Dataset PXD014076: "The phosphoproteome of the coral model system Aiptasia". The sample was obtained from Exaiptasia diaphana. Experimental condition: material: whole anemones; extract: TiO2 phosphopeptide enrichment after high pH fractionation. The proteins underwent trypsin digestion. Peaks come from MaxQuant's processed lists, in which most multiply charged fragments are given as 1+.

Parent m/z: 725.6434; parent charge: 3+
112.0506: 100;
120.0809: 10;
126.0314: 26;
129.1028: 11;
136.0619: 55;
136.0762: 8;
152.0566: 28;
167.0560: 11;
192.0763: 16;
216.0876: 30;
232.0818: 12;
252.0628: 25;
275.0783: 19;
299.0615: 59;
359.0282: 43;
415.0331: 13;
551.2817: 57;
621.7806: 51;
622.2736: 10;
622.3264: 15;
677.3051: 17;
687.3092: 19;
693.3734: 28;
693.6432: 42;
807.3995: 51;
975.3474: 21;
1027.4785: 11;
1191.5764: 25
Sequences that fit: {"KDENDEDEIS(ph)LNAAPSGYK": "60%"}
Measured neutral mass: 2173.908 Da
Assignments:
129.1028 y1-18
136.0762 immonium Y
551.2817 y5
622.3264 y6
807.3995 y8
975.3474 b8